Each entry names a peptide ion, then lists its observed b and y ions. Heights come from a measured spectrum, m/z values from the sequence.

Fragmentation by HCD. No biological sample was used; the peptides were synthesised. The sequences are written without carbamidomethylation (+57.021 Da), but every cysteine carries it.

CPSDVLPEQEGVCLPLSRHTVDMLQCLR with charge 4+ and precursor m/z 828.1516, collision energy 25
863.448=999 = y14++;
672.302=758 = b6;
1000.005=737 = y16++;
880.101=498 = y22+++;
1078.050=443 = y18++;
919.990=233 = y15++;
820.417=218 = y6;
874.410=210 = b23+++;
1142.572=200 = y19++;
559.218=180 = b5;
917.796=180 = y23+++;
1212.520=162 = b11;
1049.540=155 = y17++;
576.292=144 = y4;
898.398=135 = b8;
935.444=127 = y7;
758.380=114 = y12++;
175.119=105 = y1;
1034.512=102 = y8;
719.036=90 = y18+++;
1135.560=86 = y9;
575.968=79 = y14+++;
1319.649=78 = y22++;
1026.456=76 = b9;
762.050=71 = y19+++;
460.150=71 = b4;
700.029=67 = y17+++;
1311.589=65 = b12;
1019.490=64 = b18++;
667.006=60 = y16+++;
804.736=54 = y20+++;
814.922=52 = y13++;
1155.499=47 = b10;
769.355=44 = b7;
613.662=44 = y15+++;
448.234=40 = y3;
345.123=39 = b3

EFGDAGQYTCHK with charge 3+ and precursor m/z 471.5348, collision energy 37
708.313=999 = y5;
545.250=792 = y4;
284.172=756 = y2;
444.202=571 = y3;
893.393=337 = y7;
147.113=241 = y1;
447.200=212 = y7++;
482.719=144 = y8++;
836.372=108 = y6;
964.431=78 = y8;
354.660=78 = y5++;
273.129=70 = y4++;
568.743=56 = y10++;
520.204=36 = b5;
277.118=31 = b2;
418.690=21 = y6++;
222.605=13 = y3++

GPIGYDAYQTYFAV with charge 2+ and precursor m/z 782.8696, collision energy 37
189.123=999 = y2;
118.086=794 = y1;
155.081=656 = b2;
837.378=582 = b8;
674.314=483 = b7;
268.166=422 = b3;
603.277=352 = b6;
965.436=285 = b9;
488.250=265 = b5;
325.187=242 = b4;
1066.484=171 = b10

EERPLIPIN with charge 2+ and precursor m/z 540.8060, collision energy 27
738.414=999 = b6;
343.198=453 = y3;
948.551=328 = b8;
133.061=252 = y1;
418.237=196 = b7++;
625.330=47 = b5;
369.711=39 = b6++;
246.145=28 = y2;
415.194=28 = b3;
474.779=13 = b8++;
456.282=12 = y4;
822.520=8 = y7;
666.419=4 = y6;
259.092=4 = b2

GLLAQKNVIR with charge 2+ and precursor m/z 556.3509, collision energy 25
471.298=999 = y8++;
414.756=468 = y7++;
828.505=462 = y7;
284.197=421 = b3;
757.468=394 = y6;
629.409=369 = y5;
501.314=288 = y4;
175.119=228 = y1;
355.234=185 = b4;
171.113=185 = b2;
941.589=124 = y8;
483.293=85 = b5;
937.583=78 = b9;
288.203=75 = y2;
527.840=71 = y9++;
379.238=54 = y6++;
387.271=49 = y3;
824.499=46 = b8;
611.388=28 = b6;
725.430=21 = b7;
412.753=5 = b8++

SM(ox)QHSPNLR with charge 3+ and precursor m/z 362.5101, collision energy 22
499.299=999 = y4;
362.198=826 = y6++;
499.745=609 = y8++;
250.153=479 = y4++;
586.331=390 = y5;
294.116=333 = b5++;
293.669=235 = y5++;
402.246=218 = y3;
426.228=207 = y7++;
235.075=162 = b2;
175.119=162 = y1;
288.203=147 = y2;
250.600=143 = b4++;
587.224=79 = b5;
500.192=70 = b4;
363.133=64 = b3

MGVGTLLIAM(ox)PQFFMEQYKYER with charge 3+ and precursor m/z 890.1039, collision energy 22
942.426=999 = y14++;
1055.510=780 = y16++;
998.968=691 = y15++;
833.390=561 = y12++;
906.908=479 = y13++;
672.375=401 = b7;
559.291=380 = b6;
785.459=313 = b8;
288.138=254 = b3;
189.069=235 = b2;
1112.052=230 = y17++;
446.207=222 = b5;
345.159=183 = b4;
1191.087=144 = y19++;
856.496=139 = b9;
175.119=129 = y1;
1003.531=100 = b10;
1162.576=93 = y18++;
1015.484=90 = y7;
467.225=79 = y3;
886.442=74 = y6

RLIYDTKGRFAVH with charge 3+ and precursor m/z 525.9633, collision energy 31
156.077=999 = y1;
458.262=758 = y8++;
710.907=742 = b12++;
661.367=694 = b5;
661.372=694 = b11++;
686.373=98 = y6;
407.738=50 = y7++;
255.145=45 = y2;
762.414=35 = b6;
552.320=27 = b9++;
383.277=22 = b3;
474.269=18 = b8++;
653.849=17 = y11++;
546.340=16 = b4;
597.307=14 = y10++;
343.690=13 = y6++;
710.391=13 = y12++;
814.468=12 = y7;
515.775=12 = y9++;
473.251=11 = y4;
326.182=7 = y3;
915.516=7 = y8

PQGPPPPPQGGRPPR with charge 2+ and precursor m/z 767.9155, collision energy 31
655.360=999 = y13++;
626.849=712 = y12++;
369.224=552 = y3;
1166.607=353 = b12;
719.389=316 = y14++;
1155.638=299 = y11;
226.119=290 = b2;
578.323=270 = y11++;
1058.585=262 = y10;
283.140=255 = b3;
1309.712=249 = y13;
529.796=198 = y10++;
961.533=189 = y9;
380.193=185 = b4;
477.246=138 = b5;
175.119=136 = y1;
1252.691=94 = y12;
481.270=71 = y9++;
864.480=46 = y8;
574.298=42 = b6